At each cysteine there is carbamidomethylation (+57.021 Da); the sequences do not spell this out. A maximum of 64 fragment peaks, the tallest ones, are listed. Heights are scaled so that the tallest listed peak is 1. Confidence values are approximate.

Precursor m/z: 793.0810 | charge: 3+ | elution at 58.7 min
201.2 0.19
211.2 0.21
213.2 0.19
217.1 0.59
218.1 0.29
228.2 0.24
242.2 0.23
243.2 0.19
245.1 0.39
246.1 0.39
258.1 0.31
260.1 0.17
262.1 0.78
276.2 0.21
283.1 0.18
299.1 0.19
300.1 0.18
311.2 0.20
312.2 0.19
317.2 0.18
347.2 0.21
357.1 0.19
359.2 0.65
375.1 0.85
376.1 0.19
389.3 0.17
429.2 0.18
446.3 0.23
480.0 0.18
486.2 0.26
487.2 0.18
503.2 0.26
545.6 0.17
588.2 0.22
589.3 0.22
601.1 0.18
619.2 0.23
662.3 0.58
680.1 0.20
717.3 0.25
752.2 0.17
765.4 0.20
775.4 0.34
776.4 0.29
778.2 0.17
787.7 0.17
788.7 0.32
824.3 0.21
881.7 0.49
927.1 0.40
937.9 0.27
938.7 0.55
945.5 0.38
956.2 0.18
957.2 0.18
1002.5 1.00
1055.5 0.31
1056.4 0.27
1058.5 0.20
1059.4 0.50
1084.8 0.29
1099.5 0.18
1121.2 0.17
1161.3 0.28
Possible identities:
#1 M[Oxidation]NIQLWRPAALDEAYSLLEK: very strong, 99%
Chemical formula: C107H169N27O32S
Calculated mass: 2376.2148 Da
Error: +2.7 ppm
Explained intensity: 41%
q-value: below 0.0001
Measured neutral mass: 2376.221 Da
Ion assignments: 276.2 y2 | 389.3 y3 | 752.2 y6 | 662.3 y12(2+) | 788.7 y14(2+) | 881.7 y15(2+) | 937.9 y16(2+) | 1002.5 y17(2+) | 1058.5 y18(2+) | 262.1 b2 | 375.1 b3 | 503.2 b4 | 480.0 b7(2+) | 1055.5 b8 | 778.2 b13(2+) | 938.7 b16(2+) | 357.1 b3-H2O | 486.2 b4-NH3 | 347.2 a3 | 588.2 y15(3+) or a5 | 376.1 b3 iso1

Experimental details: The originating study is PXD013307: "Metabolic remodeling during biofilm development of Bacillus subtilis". The sample was obtained from Bacillus subtilis subsp. subtilis NCIB 3610 = ATCC 6051 = DSM 10. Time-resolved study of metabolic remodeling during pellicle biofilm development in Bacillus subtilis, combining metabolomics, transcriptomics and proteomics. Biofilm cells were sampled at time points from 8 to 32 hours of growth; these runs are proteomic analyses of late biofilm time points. Conditions of this sample: strain: NCIB 3610; material: pellicle biofilm cells; time: 32 h. The digestion used trypsin. The method of fragmentation was HCD. Expect fragment mass errors of up to 0.5 m/z.